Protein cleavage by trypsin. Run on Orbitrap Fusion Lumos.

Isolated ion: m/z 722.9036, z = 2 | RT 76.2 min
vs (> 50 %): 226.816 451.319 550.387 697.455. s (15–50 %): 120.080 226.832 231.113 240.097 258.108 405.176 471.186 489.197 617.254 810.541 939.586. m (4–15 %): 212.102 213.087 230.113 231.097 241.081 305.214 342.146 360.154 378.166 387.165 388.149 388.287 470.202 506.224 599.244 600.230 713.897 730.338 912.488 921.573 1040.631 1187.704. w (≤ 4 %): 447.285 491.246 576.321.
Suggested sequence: QEFTELFVK(+304.21)
ID confidence: 99%
Also possible: none found
Modified residues: a TMTpro tag on K9
Elemental formula: C62[13C]7H106N12[15N]2O19
Mass error: -0.5 ppm
Explained intensity: 76%
Backbone bonds with an ion: 7 of 8
Protein match: Large ribosomal subunit protein bL21 (rplU, Q6MGS3)
Residues: 90-98
Residues the ladder does not order: Q1-E2
Assigned peaks: {"451.319": "y1+", "697.455": "y3+", "550.387": "y2+", "810.541": "y4+", "258.108": "b2+", "405.176": "b3+", "120.080": "imm. F", "617.254": "b5-H2O+", "939.586": "y5+", "489.197": "b4-NH3+", "240.097": "b2-H2O+", "387.165": "b3-H2O+", "360.154": "internal-EFT-H2O", "1040.631": "y6+", "231.097": "internal-TE", "230.113": "a2+", "213.087": "internal-TE-H2O", "388.149": "b3-NH3+", "305.214": "whole tag", "378.166": "internal-EFT", "241.081": "b2-NH3+", "730.338": "b6-H2O+", "713.897": "precursor-H2O++", "506.224": "b4+", "1187.704": "y7+", "921.573": "y5-H2O+", "491.246": "internal-FTEL"}